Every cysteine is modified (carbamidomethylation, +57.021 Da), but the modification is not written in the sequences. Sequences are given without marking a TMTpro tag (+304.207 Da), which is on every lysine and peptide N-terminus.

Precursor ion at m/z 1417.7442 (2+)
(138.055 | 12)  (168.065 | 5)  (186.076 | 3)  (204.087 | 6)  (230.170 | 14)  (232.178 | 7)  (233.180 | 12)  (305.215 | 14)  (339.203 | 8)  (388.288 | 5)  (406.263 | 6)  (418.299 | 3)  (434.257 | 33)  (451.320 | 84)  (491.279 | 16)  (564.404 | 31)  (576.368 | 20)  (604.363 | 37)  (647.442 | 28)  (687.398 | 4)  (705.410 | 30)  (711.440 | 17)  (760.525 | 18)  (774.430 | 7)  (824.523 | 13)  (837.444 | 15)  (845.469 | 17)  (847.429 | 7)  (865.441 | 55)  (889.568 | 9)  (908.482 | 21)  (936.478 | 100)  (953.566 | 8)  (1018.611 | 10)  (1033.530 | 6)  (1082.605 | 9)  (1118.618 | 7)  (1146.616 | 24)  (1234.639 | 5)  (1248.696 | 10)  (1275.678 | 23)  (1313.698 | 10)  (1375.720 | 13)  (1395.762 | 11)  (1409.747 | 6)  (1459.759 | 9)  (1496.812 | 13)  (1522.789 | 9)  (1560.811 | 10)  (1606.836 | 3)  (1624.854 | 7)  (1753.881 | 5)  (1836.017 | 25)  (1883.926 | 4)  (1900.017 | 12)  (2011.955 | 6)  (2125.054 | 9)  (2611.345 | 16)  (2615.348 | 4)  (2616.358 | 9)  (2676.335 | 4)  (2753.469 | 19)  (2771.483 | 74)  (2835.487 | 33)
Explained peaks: 305.215: intact tag; 339.203: int(PLQ); 406.263: a1; 434.257: b1; 451.320: y1; 491.279: b2; 564.404: y2; 576.368: a3; 604.363: b3; 647.442: y3-CH4SO; 687.398: b4-H2O; 705.410: b4; 711.440: y3; 760.525: y4-CH4SO; 824.523: y4; 837.444: a5; 847.429: b5-H2O; 865.441: b5; 889.568: y5-CH4SO; 908.482: a6; 936.478: b6; 953.566: y5; 1018.611: y6-CH4SO; 1033.530: b7; 1082.605: y6; 1118.618: a8; 1146.616: b8; 1248.696: y8-CH4SO; 1375.720: b10; 1395.762: y9-CH4SO; 1459.759: y9; 1496.812: y10-CH4SO; 1522.789: b11; 1560.811: y10
Plausible peptides: {"EGLTCAPLQTFTEEELM[Oxidation]IK": 0.99}
PTMs: oxidation on M17
Theoretical neutral mass: 2833.4739 Da
Cleavages seen: 17 of 18
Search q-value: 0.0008
Order taken from the database: T12-E13

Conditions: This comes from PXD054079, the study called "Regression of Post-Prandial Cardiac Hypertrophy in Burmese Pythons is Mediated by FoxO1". Sample organism: Python bivittatus. The digesting enzyme was trypsin. MS instrument: Q Exactive HF-X. Where isotope peaks gave a fragment's charge, it was converted to its singly charged m/z.